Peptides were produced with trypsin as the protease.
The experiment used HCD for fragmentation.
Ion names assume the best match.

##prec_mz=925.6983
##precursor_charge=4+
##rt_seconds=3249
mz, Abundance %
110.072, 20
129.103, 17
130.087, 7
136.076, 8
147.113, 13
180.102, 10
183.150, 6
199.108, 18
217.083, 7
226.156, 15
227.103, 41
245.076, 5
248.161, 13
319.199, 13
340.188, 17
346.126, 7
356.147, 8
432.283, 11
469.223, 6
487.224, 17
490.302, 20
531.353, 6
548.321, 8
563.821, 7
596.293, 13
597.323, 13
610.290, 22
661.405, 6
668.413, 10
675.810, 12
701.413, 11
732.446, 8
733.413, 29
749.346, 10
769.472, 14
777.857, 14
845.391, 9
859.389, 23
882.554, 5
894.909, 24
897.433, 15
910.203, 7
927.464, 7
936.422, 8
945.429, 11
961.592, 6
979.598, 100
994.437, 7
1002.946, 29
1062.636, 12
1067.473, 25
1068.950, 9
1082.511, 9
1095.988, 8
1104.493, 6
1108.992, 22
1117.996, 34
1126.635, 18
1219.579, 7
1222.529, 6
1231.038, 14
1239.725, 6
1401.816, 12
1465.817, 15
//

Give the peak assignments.
147.11 → y1 +K
248.16 → y2 +T
319.20 → y3 +A
432.28 → y4 +L
531.35 → y5 +V
668.41 → y6 +H
979.60 → y9 +PLT
490.30 → y9²⁺
1126.64 → y10 +M[Oxidation]
563.82 → y10²⁺
1239.73 → y11 +L
1465.82 → y13 +PE
733.41 → y13²⁺
226.16 → b2 +KP
597.32 → b5 +EEI
897.43 → b9
1082.51 → b11 +QG
1219.58 → b12 +H
610.29 → b12²⁺
675.81 → b13²⁺ +M
749.35 → b14²⁺ +F
777.86 → b15²⁺ +G
859.39 → b16²⁺ +Y
894.91 → b17²⁺ +A
945.43 → b18²⁺ +T
1002.95 → b19²⁺ +D
1067.47 → b20²⁺ +E
1118.00 → b21²⁺ +T
1231.04 → b23²⁺ +PE
129.10 → y1-H2O
130.09 → y1-NH3
961.59 → y9-H2O
1062.64 → y10-CH4SO
1401.82 → y13-CH4SO
701.41 → y13-CH4SO²⁺
936.42 → b18-H2O²⁺
994.44 → b19-NH3²⁺
1108.99 → b21-H2O²⁺
1222.53 → b23-NH3²⁺
199.11 → internal TP
217.08 → internal TD
227.10 → internal PE
245.08 → internal DE
340.19 → internal PEL
346.13 → internal TDE
356.15 → internal PEE
487.22 → internal PELM[Oxidation]
548.32 → internal PLTHV
661.41 → internal PLTHVL
110.07 → immonium H
136.08 → immonium Y

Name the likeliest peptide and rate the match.
KPEEIGAGDQGHMFGYATDETPELM[Oxidation]PLTHVLATK - confident

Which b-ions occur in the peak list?
b2, b5, b9, b11, b12, b13, b14, b15, b16, b17, b18, b19, b20, b21 and b23.

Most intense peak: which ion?
m/z 979.598 is y9: the last 9 residues (PLTHVLATK), charge 1+.